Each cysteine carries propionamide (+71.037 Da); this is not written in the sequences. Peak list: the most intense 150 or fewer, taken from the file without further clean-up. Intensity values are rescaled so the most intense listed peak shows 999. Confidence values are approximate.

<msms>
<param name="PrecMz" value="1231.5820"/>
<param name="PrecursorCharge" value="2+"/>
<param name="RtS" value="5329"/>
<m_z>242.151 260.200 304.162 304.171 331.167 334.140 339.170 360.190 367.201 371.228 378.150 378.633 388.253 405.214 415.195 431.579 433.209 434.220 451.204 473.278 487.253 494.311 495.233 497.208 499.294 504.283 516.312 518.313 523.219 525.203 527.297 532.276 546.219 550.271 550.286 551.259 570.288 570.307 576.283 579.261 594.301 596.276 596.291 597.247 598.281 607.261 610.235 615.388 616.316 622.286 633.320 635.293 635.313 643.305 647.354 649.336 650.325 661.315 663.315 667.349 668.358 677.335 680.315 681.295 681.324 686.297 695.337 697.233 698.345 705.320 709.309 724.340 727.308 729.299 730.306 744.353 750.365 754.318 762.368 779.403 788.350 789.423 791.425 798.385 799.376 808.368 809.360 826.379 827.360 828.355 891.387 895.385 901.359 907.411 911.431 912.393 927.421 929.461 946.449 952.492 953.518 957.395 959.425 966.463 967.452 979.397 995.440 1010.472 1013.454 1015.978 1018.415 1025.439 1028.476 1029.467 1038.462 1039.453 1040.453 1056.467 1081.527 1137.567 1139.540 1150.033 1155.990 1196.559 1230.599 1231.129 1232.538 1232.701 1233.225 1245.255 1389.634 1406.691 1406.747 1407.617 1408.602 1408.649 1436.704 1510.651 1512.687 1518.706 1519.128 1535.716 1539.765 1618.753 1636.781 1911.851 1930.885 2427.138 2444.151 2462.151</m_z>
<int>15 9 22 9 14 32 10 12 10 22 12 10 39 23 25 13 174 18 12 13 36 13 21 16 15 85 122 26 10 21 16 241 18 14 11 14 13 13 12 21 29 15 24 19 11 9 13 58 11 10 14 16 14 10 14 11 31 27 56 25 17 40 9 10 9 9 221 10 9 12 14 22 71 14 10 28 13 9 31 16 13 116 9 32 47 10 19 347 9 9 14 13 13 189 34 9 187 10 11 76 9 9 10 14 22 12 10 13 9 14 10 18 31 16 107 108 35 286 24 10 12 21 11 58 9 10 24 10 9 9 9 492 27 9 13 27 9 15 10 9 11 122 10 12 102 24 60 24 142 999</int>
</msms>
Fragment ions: 260.200: y2 +LK | 388.253: y3 +Q | 516.312: y4 +Q | 615.388: y5 +V | 789.423: y6 +C | 952.492: y7 +Y | 1081.527: y8 +E | 1196.559: y9 +D | 1406.691: y11 +PI | 1535.716: y12 +E | 1636.781: y13 +T | 1930.885: y15 +YM | 334.140: b3 +GFE | 433.209: b4 +V | 532.276: b5 +V | 695.337: b6 +Y | 826.379: b7 +M | 927.421: b8 +T | 1056.467: b9 +E | 1510.651: b13 | 371.228: y3-NH3 | 499.294: y4-NH3 | 1518.706: y12-NH3 | 1618.753: y13-H2O | 415.195: b4-H2O | 677.335: b6-H2O | 808.368: b7-H2O | 1038.462: b9-H2O | 405.214: a4 | 504.283: a5 | 798.385: a7 | 1028.476: a9 | 2462.151: parent | 242.151: internal QL | 525.203: internal YMTE
Top hit: GFEVVYMTEPIDEYCVQQLK
ID confidence: 99%
Modified residues: only the fixed ones | Chemical formula: C111H168N24O35S2 | Calculated mass: 2461.1545 Da | Precursor mass error: -2.1 ppm | Bonds covered: 15 of 19 | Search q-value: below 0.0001 | Order not fixed by the main ion series: G1-E3, P10-I11, L19-K20

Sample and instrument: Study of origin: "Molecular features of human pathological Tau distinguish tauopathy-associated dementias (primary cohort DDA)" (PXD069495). This one is from Homo sapiens. Sample details: material: cerebral cortex; clinical group: chronic traumatic encephalopathy; extract: sarkosyl-insoluble fraction. The digestion used trypsin. Measurements were performed with timsTOF Pro as the instrument.